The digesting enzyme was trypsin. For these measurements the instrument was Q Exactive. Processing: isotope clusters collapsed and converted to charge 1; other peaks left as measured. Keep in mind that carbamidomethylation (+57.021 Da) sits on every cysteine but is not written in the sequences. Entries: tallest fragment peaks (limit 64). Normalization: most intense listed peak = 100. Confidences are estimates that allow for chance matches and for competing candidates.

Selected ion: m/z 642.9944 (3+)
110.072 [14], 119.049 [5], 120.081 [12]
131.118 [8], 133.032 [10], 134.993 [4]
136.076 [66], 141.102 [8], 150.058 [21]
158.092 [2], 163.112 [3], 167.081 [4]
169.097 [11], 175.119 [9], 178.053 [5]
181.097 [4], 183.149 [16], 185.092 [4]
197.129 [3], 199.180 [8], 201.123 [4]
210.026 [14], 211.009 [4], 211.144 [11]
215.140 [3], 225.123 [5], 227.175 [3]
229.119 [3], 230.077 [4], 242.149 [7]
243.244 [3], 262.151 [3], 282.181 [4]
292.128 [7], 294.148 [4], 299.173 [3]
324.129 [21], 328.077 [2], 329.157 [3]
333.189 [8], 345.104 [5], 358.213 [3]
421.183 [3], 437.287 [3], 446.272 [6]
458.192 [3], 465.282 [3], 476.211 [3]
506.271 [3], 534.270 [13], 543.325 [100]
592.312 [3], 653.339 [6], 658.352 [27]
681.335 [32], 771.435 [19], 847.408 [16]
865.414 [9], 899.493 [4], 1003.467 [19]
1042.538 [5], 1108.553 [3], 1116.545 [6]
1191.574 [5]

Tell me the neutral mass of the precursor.
1925.961 Da [(m/z − 1.00728) × 3].

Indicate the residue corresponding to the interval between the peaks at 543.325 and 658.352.
The observed gap, 115.027, agrees with the residue mass of aspartate (D), 115.027.

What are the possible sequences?
DAHPLFPSYQIDPIASR
Match probability: 0.99

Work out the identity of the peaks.
ion	m/z
imm(H)	110.072
imm(F)	120.081
imm(Y)	136.076
y1-NH3	158.092
PS-H2O internal	167.081
y1	175.119
PL-CO internal	183.149
PS internal	185.092
ID-CO internal	201.123
PL internal	211.144
ID internal	229.119
QI internal	242.149
y2	262.151
PIA internal	282.181
YQ internal	292.128
b3	324.129
y3	333.189
PLF internal	358.213
b4	421.183
y4	446.272
PSYQ internal	476.211
a5	506.271
b5	534.270
y5	543.325
a6	653.339
y6	658.352
b6	681.335
y7	771.435
b8-H2O	847.408
b8	865.414
y8	899.493

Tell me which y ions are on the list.
y1, y2, y3, y4, y5, y6, y7 and y8.